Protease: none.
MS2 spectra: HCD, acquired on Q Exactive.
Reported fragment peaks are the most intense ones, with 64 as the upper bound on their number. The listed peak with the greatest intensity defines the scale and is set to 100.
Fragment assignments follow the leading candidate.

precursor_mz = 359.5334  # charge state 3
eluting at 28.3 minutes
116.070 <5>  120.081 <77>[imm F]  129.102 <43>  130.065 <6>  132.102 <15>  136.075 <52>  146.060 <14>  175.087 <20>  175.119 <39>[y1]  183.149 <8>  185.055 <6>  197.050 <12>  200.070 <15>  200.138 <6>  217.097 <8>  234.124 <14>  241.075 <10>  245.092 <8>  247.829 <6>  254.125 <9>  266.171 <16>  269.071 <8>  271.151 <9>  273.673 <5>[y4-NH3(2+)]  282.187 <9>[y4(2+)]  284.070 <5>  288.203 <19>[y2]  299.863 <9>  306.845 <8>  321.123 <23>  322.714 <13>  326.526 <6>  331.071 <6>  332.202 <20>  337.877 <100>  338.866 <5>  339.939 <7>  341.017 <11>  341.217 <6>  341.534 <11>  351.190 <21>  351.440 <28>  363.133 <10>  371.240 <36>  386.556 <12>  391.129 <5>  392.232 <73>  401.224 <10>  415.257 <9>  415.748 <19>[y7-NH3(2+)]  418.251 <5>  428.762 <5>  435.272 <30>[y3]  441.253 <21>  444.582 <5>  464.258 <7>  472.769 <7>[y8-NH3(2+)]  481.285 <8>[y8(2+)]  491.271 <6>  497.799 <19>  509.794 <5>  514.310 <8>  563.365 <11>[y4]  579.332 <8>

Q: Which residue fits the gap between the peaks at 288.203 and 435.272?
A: A gap of 147.069 fits phenylalanine (F), residue mass 147.068.

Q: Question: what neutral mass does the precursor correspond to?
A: Computed: 1075.578 Da. Method: (m/z − 1.00728) × 3.

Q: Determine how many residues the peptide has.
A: The peptide has 9 residues.

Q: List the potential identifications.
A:
1) DNQGVKFLR (prob. 0.95)

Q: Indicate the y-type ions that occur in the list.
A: y1, y2, y3, y4 and y8.